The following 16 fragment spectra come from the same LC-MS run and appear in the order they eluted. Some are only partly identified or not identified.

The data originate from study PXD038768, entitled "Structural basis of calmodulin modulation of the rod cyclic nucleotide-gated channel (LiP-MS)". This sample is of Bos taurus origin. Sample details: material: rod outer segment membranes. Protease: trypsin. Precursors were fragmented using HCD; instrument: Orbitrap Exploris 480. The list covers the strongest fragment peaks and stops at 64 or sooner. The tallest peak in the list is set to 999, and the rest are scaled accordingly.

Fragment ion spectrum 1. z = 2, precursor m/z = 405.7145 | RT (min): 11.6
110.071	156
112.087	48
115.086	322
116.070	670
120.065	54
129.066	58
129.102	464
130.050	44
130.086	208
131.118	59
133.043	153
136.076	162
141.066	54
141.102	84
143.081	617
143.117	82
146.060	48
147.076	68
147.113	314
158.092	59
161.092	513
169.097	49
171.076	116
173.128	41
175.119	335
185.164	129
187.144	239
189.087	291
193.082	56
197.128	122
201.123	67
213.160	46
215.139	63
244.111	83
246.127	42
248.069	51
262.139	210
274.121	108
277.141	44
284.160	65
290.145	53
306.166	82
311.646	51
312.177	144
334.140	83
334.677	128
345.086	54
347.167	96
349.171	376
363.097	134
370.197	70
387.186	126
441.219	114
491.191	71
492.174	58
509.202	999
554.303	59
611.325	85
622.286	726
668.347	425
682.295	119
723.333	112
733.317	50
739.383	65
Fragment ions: 175.119 y(1) +R, 312.177 y(2) +H, 441.219 y(3) +E, 554.303 y(4) +L, 611.325 y(5) +G, 306.166 y(5)^2+, 668.347 y(6) +G, 334.677 y(6)^2+, 739.383 y(7) +A, 370.197 y(7)^2+, 143.081 b(2) +AA, 158.092 y(1)-NH3, 115.086 a(2), 110.071 imm H, 112.087 imm R-NH3
Best candidate: AAGGLEHR
Confidence: 0.99
Mass error: +0.1 ppm
Cleavages seen: 7 of 7

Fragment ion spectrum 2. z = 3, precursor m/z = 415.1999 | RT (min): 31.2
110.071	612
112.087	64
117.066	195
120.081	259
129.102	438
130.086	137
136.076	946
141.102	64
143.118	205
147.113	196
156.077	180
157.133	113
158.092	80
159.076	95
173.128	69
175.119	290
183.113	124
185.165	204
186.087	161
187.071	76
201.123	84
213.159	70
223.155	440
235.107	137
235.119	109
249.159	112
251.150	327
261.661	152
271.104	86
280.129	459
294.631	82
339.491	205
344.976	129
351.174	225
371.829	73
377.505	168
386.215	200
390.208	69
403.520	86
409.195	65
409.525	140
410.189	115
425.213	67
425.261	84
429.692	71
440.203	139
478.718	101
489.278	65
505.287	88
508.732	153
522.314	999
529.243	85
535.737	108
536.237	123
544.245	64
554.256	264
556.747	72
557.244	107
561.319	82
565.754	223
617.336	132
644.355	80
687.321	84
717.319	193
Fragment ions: 175.119 y(1) +R, 386.215 y(4) +GGP, 440.203 y(9)^2+, 508.732 y(10)^2+ +H, 339.491 y(10)^3+, 565.754 y(11)^2+ +N, 377.505 y(11)^3+, 429.692 b(8)^2+, 158.092 y(1)-NH3, 556.747 y(11)-H2O^2+, 557.244 y(11)-NH3^2+, 409.195 precursor-H2O^3+, 409.525 precursor-NH3^3+, 110.071 imm H, 112.087 imm R-NH3
Best candidate: LNHAAALEGGPR and a calcium ion in place of two protons (+37.947 Da), position not fixed by the fragments
Confidence: 0.40
Other candidates: none of these (0.60)

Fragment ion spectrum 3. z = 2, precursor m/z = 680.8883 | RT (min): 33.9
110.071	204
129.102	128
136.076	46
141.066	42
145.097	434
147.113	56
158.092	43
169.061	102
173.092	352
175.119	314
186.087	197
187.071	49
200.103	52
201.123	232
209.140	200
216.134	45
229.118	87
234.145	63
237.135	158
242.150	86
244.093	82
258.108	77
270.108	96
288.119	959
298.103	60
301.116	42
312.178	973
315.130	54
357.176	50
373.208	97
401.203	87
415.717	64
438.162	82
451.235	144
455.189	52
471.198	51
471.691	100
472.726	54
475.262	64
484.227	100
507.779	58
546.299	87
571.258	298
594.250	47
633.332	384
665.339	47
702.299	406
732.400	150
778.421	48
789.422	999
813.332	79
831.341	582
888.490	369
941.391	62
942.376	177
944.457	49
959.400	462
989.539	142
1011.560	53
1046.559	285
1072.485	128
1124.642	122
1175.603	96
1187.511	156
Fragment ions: 147.113 y(1) +K, 234.145 y(2) +S, 1011.560 y(9), 1124.642 y(10) +I, 237.135 b(2) +HV, 415.717 b(7)^2+, 451.235 b(8)^2+ +A, 507.779 b(9)^2+ +L, 129.102 y(1)-H2O, 216.134 y(2)-H2O, 209.140 a(2), 110.071 imm H
Best candidate: HVISQHQALLSK
Confidence: 0.85
Other candidates: none of these (0.15)
Mass error: -0.2 ppm
Cleavages seen: 7 of 11

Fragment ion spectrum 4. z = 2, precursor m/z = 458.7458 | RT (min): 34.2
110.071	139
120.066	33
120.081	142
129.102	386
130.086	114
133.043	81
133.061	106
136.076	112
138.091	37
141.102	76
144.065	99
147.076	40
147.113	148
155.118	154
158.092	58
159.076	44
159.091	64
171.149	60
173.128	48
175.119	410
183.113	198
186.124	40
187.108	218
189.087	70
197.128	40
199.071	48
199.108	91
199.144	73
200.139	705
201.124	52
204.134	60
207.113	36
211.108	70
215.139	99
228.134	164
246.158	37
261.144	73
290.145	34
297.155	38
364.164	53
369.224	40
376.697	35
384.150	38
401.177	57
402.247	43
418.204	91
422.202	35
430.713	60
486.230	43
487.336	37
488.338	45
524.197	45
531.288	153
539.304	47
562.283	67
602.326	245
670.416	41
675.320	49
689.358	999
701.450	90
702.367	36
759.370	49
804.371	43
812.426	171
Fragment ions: 175.119 y(1) +R, 290.145 y(2) +D, 418.204 y(3) +Q, 531.288 y(4) +I, 602.326 y(5) +A, 689.358 y(6) +S, 228.134 b(2) +NL, 158.092 y(1)-NH3, 401.177 y(3)-NH3, 211.108 b(2)-NH3, 297.155 b(3)-H2O, 200.139 a(2), 159.076 SA internal, 173.128 LS-CO internal, 183.113 LS-H2O internal, 201.124 LS internal
Best candidate: NLSAIQDR
Confidence: 0.99
Mass error: -0.4 ppm
Cleavages seen: 6 of 7

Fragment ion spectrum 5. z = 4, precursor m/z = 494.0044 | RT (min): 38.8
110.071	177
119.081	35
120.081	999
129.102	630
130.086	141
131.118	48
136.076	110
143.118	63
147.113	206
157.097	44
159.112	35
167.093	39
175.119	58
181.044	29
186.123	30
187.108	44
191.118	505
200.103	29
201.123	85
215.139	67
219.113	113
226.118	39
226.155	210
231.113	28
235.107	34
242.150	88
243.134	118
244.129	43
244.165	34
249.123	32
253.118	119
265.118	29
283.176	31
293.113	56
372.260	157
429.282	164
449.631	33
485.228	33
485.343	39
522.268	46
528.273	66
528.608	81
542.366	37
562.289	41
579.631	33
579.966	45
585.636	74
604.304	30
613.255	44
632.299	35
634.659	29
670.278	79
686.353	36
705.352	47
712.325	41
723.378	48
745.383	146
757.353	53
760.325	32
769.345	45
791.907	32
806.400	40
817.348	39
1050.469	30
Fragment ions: nothing assigned
Best candidate: no peptide assigned

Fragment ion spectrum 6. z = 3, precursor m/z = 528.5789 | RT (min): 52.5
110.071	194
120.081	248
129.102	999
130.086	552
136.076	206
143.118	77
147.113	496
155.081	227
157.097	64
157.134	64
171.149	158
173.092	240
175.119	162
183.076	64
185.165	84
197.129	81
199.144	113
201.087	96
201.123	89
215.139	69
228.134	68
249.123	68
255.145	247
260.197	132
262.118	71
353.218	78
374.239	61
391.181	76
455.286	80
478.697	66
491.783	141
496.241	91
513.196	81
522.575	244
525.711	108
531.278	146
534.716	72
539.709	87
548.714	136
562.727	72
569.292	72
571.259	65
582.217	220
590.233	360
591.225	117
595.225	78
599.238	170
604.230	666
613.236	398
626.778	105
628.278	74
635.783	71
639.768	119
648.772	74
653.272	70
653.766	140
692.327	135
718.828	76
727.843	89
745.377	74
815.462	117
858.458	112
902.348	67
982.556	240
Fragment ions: 147.113 y(1) +K, 260.197 y(2) +L, 571.259 y(10)^2+, 635.783 y(11)^2+ +E, 692.327 y(12)^2+ +L, 727.843 y(13)^2+ +A, 201.087 b(2) +EA, 129.102 y(1)-H2O, 130.086 y(1)-NH3, 626.778 y(11)-H2O^2+, 183.076 b(2)-H2O, 173.092 a(2), 522.575 precursor-H2O^3+
Best candidate: EALENANTNTEVLK with a calcium ion in place of two protons (+37.947 Da); the site is not settled
Confidence: 0.40
Other candidates: none of these (0.60)

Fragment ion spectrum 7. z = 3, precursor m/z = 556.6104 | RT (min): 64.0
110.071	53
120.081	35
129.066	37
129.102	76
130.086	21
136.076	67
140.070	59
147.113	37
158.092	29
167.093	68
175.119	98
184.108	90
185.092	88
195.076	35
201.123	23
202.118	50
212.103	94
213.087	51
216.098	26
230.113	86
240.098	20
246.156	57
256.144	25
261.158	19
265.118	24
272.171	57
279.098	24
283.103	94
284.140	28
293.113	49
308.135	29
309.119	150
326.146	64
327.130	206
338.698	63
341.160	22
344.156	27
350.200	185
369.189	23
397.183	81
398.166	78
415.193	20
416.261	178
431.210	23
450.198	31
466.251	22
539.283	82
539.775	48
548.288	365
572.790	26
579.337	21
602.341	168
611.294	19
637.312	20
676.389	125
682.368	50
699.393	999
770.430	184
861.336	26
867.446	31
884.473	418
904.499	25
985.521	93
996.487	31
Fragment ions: 175.119 y(1) +R, 272.171 y(2) +P, 466.251 y(3) +H[+57.0215], 579.337 y(4) +L, 676.389 y(5) +P, 338.698 y(5)^2+, 904.499 y(7) +DL, 158.092 y(1)-NH3, 240.098 b(2)-NH3, 861.336 b(7)-H2O, 110.071 imm H, 136.076 imm Y
Best candidate: QQNETYDLPLH[+57.0215]PR
Confidence: 0.40
Other candidates: none of these (0.60)

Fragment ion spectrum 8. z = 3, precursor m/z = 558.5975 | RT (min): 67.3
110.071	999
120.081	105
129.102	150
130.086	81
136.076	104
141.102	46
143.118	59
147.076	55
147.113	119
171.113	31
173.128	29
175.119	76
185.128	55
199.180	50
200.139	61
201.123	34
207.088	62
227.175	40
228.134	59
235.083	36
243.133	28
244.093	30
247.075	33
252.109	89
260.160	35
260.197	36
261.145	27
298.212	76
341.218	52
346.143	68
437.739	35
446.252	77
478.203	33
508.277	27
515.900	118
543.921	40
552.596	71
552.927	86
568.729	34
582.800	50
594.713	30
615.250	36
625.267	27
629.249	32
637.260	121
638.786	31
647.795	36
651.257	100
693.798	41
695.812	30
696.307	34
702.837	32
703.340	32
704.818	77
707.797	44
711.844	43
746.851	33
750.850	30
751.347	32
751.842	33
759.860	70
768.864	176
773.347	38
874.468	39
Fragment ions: 147.113 y(1) +K, 260.197 y(2) +I, 582.800 y(11)^2+, 711.844 y(13)^2+ +EE, 768.864 y(14)^2+ +N, 252.109 b(2) +HN, 594.713 b(11)^2+, 651.257 b(12)^2+ +L, 707.797 b(13)^2+ +I, 129.102 y(1)-H2O, 130.086 y(1)-NH3, 702.837 y(13)-H2O^2+, 759.860 y(14)-H2O^2+, 235.083 b(2)-NH3, 552.596 precursor-H2O^3+, 552.927 precursor-NH3^3+, 199.180 LI-CO internal, 227.175 LI internal, 244.093 NE internal, 110.071 imm H, 703.340 y(13)-H2O^2+ 13C
Best candidate: HNEETGDNVGPLIIK and a calcium ion in place of two protons (+37.947 Da), position not fixed by the fragments
Confidence: 0.90

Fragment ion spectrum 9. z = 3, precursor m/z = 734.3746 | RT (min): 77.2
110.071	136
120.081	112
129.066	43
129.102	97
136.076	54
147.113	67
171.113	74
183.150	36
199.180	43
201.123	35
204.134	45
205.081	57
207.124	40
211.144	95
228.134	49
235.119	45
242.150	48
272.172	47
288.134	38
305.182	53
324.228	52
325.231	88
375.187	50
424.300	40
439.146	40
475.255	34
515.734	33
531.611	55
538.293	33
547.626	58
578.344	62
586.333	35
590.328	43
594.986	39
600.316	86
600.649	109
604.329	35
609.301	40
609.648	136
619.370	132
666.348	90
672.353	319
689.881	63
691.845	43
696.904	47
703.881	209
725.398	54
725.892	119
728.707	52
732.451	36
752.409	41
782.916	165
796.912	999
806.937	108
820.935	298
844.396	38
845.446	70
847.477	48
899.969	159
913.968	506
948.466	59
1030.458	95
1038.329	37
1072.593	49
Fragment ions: 205.081 y(2) +AD, 375.187 y(4) +IG, 609.301 y(6) +PH, 1072.593 y(10), 586.333 y(11)^2+ +V, 672.353 y(18)^3+, 1030.458 b(9), 515.734 b(9)^2+, 691.845 b(12)^2+ +VPR, 796.912 b(14)^2+ +PI, 845.446 b(15)^2+ +P, 913.968 b(16)^2+ +H, 782.916 y(15)-H2O^2+, 728.707 precursor-NH3^3+, 242.150 IGA internal, 110.071 imm H, 120.081 imm F
Best candidate: ADFREPNAEVPRPIPHIGAD
Confidence: 0.90
Mass error: -0.2 ppm
Cleavages seen: 8 of 19

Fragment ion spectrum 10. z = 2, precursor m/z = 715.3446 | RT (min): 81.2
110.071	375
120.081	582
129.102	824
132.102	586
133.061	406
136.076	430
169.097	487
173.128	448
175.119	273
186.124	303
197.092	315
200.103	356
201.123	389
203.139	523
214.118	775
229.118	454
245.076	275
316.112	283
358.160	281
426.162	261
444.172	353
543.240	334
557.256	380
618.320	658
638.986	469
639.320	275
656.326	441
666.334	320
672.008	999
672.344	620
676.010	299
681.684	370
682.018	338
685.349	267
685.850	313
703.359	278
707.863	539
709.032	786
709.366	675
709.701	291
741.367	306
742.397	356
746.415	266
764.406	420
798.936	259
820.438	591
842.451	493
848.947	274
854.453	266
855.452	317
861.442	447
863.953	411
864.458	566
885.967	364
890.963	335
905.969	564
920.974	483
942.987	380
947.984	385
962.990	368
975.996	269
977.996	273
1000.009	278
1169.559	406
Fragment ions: 132.102 y(1) +L, 203.139 y(2) +A, 229.118 b(2) +ID, 358.160 b(3) +E, 557.256 b(5) +AQ, 656.326 b(6) +V, 201.123 a(2)
Best candidate: IDEAQVEQDAQAL
Confidence: 0.85
Other candidates: none of these (0.15)
Mass error: +1.0 ppm
Cleavages seen: 6 of 12

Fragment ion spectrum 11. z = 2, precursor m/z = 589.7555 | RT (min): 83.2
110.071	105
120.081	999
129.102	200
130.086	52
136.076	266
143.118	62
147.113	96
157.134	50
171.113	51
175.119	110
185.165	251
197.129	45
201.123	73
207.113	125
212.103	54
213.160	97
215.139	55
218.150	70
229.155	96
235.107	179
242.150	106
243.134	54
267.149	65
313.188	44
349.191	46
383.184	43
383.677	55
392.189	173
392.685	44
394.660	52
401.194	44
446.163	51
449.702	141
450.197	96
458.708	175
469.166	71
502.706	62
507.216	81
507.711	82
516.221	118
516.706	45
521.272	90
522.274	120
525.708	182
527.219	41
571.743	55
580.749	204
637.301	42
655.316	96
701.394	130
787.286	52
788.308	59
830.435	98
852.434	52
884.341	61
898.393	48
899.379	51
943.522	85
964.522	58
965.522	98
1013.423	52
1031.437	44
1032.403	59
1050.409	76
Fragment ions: 147.113 y(1) +K, 401.194 y(6)^2+, 458.708 y(7)^2+ +D, 1031.437 y(8) +D, 516.221 y(8)^2+, 1032.403 b(8), 129.102 y(1)-H2O, 130.086 y(1)-NH3, 392.189 y(6)-H2O^2+, 392.685 y(6)-NH3^2+, 898.393 y(7)-H2O, 899.379 y(7)-NH3, 449.702 y(7)-H2O^2+, 450.197 y(7)-NH3^2+, 1013.423 y(8)-H2O, 507.216 y(8)-H2O^2+, 507.711 y(8)-NH3^2+, 235.107 a(2), 580.749 precursor-H2O^2+, 120.081 imm F
Best candidate: FDDENFILK with a calcium ion in place of two protons (+37.947 Da) (unlocalised)
Confidence: 0.90

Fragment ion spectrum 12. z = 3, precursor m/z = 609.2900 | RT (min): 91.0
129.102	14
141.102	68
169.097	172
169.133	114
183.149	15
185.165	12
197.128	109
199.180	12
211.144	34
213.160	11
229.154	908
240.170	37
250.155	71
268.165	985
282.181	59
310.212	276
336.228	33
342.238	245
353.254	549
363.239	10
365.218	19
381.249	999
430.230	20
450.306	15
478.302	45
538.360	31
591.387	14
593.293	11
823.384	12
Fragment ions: 430.230 y(4), 593.293 y(5) +Y, 823.384 y(7) +TE, 129.102 y(1)-H2O
Best candidate: SKDDLMEALTEYPDAK
Confidence: 0.60
Other candidates: none of these (0.40)

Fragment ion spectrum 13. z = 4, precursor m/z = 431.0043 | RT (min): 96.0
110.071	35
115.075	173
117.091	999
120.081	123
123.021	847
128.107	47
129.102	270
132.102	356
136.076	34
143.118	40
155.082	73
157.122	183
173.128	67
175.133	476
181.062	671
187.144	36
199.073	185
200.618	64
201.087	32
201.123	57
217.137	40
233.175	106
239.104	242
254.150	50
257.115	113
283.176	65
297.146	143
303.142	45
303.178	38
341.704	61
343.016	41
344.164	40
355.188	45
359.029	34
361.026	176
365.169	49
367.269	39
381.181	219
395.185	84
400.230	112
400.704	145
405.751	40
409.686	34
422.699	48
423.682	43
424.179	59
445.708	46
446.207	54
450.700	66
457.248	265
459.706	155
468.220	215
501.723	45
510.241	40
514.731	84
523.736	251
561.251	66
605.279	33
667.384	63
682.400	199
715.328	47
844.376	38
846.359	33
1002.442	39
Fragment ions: 303.178 y(3) +AGR, 400.230 y(4) +P, 200.618 y(4)^2+, 682.400 y(7) +PGK, 341.704 y(7)^2+, 405.751 y(8)^2+ +K, 344.164 b(3) +M[+15.9949]LT[-18.0106], 457.248 b(4) +L, 667.384 b(6) +PL
Best candidate: M[+15.9949]LT[-18.0106]LPLMLKPGKPAGR
Confidence: 0.35
Other candidates: none of these (0.65)

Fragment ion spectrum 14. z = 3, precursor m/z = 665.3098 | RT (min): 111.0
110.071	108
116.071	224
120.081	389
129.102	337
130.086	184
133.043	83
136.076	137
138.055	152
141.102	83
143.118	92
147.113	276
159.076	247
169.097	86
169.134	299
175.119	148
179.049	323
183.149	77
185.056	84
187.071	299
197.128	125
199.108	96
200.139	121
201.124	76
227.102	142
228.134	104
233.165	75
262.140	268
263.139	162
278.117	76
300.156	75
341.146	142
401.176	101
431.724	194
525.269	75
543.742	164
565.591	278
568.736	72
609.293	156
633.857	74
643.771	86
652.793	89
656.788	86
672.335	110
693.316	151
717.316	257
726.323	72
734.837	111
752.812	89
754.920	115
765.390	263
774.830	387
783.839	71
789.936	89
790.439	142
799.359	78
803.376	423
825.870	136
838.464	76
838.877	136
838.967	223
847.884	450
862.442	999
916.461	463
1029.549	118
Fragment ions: 147.113 y(1) +K, 262.140 y(2) +D, 609.293 y(5) +FAE, 734.837 y(13)^2+, 799.359 y(14)^2+ +E, 847.884 y(15)^2+ +P, 565.591 y(15)^3+, 187.071 b(2) +DA, 300.156 b(3) +I, 129.102 y(1)-H2O, 130.086 y(1)-NH3, 726.323 y(13)-NH3^2+, 838.877 y(15)-H2O^2+, 159.076 a(2), 341.146 PEN internal, 120.081 imm F
Best candidate: DAIPENLPPLTADFAEDK with a potassium ion in place of a proton (+37.956 Da); the site is not settled
Confidence: 0.40
Other candidates: none of these (0.60)

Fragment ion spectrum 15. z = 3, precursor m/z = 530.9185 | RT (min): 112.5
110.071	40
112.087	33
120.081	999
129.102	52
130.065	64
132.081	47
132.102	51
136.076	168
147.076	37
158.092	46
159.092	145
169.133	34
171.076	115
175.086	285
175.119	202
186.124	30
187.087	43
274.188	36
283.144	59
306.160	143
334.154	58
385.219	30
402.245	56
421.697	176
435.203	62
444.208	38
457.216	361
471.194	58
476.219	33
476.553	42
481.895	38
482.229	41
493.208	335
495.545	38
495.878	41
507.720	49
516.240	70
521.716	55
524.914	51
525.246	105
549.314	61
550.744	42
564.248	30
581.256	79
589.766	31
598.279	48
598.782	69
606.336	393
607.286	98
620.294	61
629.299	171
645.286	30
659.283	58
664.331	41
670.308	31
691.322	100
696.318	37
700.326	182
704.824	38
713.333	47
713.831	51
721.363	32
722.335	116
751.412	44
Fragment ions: 175.119 y(1) +R, 274.188 y(2) +V, 402.245 y(3) +Q, 549.314 y(4) +F, 606.336 y(5) +G, 629.299 y(11)^2+, 722.335 y(12)^2+ +W, 481.895 y(12)^3+, 334.154 b(2) +FW, 158.092 y(1)-NH3, 385.219 y(3)-NH3, 564.248 y(10)-NH3^2+, 620.294 y(11)-H2O^2+, 713.333 y(12)-H2O^2+, 713.831 y(12)-NH3^2+, 306.160 a(2), 524.914 precursor-H2O^3+, 525.246 precursor-NH3^3+, 112.087 imm R-NH3, 120.081 imm F, 159.092 imm W, 482.229 y(12)^3+ 13C
Best candidate: FWLQTGVDGFQVR with a calcium ion in place of two protons (+37.947 Da); the site is not settled
Confidence: 0.90

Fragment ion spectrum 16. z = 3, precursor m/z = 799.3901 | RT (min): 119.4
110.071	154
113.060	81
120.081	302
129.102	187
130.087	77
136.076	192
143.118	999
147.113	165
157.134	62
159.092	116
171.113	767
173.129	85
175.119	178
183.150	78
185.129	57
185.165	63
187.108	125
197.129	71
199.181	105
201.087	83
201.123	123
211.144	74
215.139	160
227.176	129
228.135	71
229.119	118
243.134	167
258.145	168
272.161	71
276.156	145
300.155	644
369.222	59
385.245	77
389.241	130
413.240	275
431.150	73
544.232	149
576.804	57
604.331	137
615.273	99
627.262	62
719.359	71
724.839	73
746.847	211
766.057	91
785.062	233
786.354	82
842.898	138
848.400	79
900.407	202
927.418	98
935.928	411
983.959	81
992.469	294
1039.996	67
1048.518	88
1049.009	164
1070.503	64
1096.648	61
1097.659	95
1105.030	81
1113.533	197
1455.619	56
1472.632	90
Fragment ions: 147.113 y(1) +K, 276.156 y(2) +E, 389.241 y(3) +I, 604.331 y(5) +SQ, 719.359 y(6) +D, 1070.503 y(9) +SLE[+21.9819], 1472.632 y(12) +QNC[+57.0215], 786.354 y(13)^2+ +V, 842.898 y(14)^2+ +I, 900.407 y(15)^2+ +D, 935.928 y(16)^2+ +A, 992.469 y(17)^2+ +L, 1049.009 y(18)^2+ +L, 1113.533 y(19)^2+ +E, 171.113 b(2) +AV, 300.155 b(3) +E, 413.240 b(4) +L, 129.102 y(1)-H2O, 130.087 y(1)-NH3, 258.145 y(2)-H2O, 927.418 y(16)-NH3^2+, 983.959 y(17)-NH3^2+, 1105.030 y(19)-NH3^2+, 143.118 a(2), 272.161 a(3), 385.245 a(4), 157.134 LA-CO internal, 173.129 SL-CO internal, 185.129 LA internal, 199.181 LL-CO internal, 201.123 SL internal, 215.139 EL-CO internal, 227.176 LL internal, 228.135 VQ internal, 229.119 VE internal, 243.134 EL internal
Best candidate: AVELLADIVQNC[+57.0215]SLEDSQIEK with a sodium ion in place of a proton (+21.982 Da); the site is not settled
Confidence: 0.90